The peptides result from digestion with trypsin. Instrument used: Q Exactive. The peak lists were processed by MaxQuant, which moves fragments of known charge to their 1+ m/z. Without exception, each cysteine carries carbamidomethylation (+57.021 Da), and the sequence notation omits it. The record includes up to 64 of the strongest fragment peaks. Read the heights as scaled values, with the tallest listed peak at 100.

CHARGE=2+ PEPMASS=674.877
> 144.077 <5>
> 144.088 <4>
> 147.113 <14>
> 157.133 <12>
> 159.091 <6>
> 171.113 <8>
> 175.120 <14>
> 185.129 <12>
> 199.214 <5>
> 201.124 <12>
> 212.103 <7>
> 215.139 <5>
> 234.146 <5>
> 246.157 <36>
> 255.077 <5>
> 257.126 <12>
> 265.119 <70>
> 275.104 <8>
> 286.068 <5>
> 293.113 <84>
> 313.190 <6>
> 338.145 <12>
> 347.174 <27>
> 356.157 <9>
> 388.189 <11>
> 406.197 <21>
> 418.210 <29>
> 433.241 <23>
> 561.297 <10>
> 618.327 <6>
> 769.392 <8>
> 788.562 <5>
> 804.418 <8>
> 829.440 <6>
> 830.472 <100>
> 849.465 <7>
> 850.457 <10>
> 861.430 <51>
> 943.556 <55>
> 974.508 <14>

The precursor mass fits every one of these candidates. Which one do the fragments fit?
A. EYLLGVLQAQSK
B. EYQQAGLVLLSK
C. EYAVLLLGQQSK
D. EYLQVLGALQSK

Choice A, EYLLGVLQAQSK. Matched b and y ion counts: 8 for A, 3 for B, 3 for C and 5 for D.

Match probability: 0.99
Fragment annotation: y1 = 147.113, int LG = 171.113, y2 = 234.146, a2 = 265.119, b2-H2O = 275.104, b2 = 293.113, int LQA = 313.190, b3-H2O = 388.189, b3 = 406.197, y4 = 433.241, y5 = 561.297, y8 = 830.472, y9 = 943.556